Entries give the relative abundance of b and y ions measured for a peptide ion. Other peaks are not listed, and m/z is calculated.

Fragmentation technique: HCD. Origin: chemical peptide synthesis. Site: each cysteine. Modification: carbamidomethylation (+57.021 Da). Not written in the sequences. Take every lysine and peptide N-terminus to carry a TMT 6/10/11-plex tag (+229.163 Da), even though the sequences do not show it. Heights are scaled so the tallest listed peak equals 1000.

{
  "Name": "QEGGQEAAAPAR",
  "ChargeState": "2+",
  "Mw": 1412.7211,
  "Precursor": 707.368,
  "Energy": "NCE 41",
  "peakList": [[175.119,1000,"y1"],[246.156,43,"y2"],[343.209,505,"y3"],[358.229,709,"b1"],[414.246,237,"y4"],[485.283,183,"y5"],[487.271,473,"b2"],[544.293,215,"b3"],[556.320,699,"y6"],[601.314,301,"b4"],[685.363,108,"y7"],[729.373,548,"b5"],[813.421,86,"y8"],[858.415,828,"b6"],[870.443,118,"y9"],[927.464,709,"y10"],[929.453,731,"b7"],[1000.490,624,"b8"],[1056.507,527,"y11"],[1071.527,344,"b9"]]
}

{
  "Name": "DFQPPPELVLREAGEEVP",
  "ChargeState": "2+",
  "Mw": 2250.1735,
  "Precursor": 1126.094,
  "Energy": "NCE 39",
  "peakList": [[116.071,80,"y1"],[215.139,20,"y2"],[345.197,920,"b1"],[492.266,660,"b2"],[620.324,1000,"b3"],[717.377,110,"b4"],[761.435,20,"b11(2+)"],[814.430,20,"b5"],[825.956,20,"b12(2+)"],[886.427,40,"y8"],[954.507,60,"b15(2+)"],[999.511,40,"y9"],[1019.028,120,"b16(2+)"],[1040.525,40,"b7"],[1068.562,60,"b17(2+)"],[1098.579,30,"y10"],[1153.609,20,"b8"],[1211.663,80,"y11"],[1437.758,120,"y13"],[1534.811,200,"y14"],[1631.864,340,"y15"],[1908.006,30,"b15"]]
}

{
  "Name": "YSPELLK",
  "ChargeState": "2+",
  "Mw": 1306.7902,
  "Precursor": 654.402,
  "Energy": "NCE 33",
  "peakList": [[366.247,30,"y4(2+)"],[376.276,700,"y1"],[393.234,860,"b1"],[414.773,40,"y5(2+)"],[458.289,20,"y6(2+)"],[480.266,1000,"b2"],[489.360,320,"y2"],[577.318,20,"b3"],[602.444,290,"y3"],[706.361,250,"b4"],[731.486,50,"y4"],[819.445,170,"b5"],[828.539,680,"y5"],[915.571,380,"y6"],[932.529,140,"b6"]]
}

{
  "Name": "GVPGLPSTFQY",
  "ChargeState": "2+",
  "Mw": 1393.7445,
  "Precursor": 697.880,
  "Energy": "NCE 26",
  "peakList": [[182.081,10,"y1"],[310.140,110,"y2"],[386.260,180,"b2"],[457.208,40,"y3"],[540.334,60,"b4"],[653.418,1000,"b5"],[742.341,190,"y6"],[837.503,110,"b7"],[938.551,210,"b8"],[1009.499,50,"y9"],[1085.619,210,"b9"],[1213.678,10,"b10"]]
}

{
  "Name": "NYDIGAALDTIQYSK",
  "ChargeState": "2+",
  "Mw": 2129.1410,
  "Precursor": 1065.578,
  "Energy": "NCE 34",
  "peakList": [[344.213,230,"b1"],[376.276,230,"y1"],[463.308,270,"y2"],[507.276,150,"b2"],[622.303,1000,"b3"],[626.371,280,"y3"],[735.387,270,"b4"],[754.430,290,"y4"],[792.409,160,"b5"],[863.446,250,"b6"],[867.514,90,"y5"],[934.483,220,"b7"],[968.561,320,"y6"],[1047.567,140,"b8"],[1083.588,160,"y7"],[1162.594,270,"b9"],[1196.672,130,"y8"],[1263.642,90,"b10"],[1267.710,140,"y9"],[1338.747,60,"y10"],[1376.726,60,"b11"],[1395.768,220,"y11"],[1504.785,80,"b12"],[1508.852,200,"y12"],[1623.879,50,"y13"],[1667.848,20,"b13"],[1786.943,20,"y14"]]
}